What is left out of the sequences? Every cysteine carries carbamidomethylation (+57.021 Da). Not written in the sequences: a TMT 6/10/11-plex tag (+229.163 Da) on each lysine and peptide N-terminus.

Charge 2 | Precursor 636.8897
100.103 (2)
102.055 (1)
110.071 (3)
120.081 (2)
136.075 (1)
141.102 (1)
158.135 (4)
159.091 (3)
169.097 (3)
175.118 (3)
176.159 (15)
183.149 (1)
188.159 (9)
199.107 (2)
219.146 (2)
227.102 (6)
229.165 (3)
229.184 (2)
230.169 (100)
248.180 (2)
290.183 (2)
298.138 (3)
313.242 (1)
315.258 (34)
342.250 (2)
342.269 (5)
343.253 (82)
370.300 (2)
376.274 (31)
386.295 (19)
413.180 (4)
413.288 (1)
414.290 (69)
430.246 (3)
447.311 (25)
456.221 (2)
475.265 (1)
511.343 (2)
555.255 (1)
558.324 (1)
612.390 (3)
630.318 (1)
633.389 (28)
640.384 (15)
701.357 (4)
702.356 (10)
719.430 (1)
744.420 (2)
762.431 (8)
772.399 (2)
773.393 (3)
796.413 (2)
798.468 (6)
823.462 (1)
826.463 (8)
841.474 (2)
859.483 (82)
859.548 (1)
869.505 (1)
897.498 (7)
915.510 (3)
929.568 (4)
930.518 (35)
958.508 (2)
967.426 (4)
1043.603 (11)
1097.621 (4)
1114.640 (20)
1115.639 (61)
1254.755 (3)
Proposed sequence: LAPEWAK (prob. 0.99)
Modifications: only the fixed ones | Chemical formula: C55[13C]8H99N11[15N]2O14 | Error: +0.4 ppm | Matched intensity: 74% | Bonds covered: 6 of 6 | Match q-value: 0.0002 | Taxon: Nematostella vectensis | Measured neutral mass: 1271.765 Da | Residues whose order the peaks leave open: none
Peaks accounted for:
  102.055 Imm-E
  141.102 int AP-CO
  159.091 Imm-W
  169.097 int AP
  199.107 int PE-CO
  227.102 int PE
  230.169 intact tag
  298.138 int APE
  315.258 a1+
  343.253 b1+
  376.274 y1+
  386.295 a2+
  413.180 int PEW
  414.290 b2+
  430.246 y5++
  447.311 y2+
  511.343 b3+
  612.390 a4+
  633.389 y3+
  640.384 b4+
  744.420 y4-H2O+
  762.431 y4+
  798.468 a5+
  826.463 b5+
  841.474 y5-H2O+
  859.483 y5+
  869.505 a6+
  897.498 b6+
  930.518 y6+

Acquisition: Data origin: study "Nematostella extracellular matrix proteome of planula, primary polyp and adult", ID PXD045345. Sample organism: Nematostella vectensis. Sample conditions: material: decellularized mesoglea (extracellular matrix). The peptides come from proteins digested with trypsin. Instrument = Q Exactive.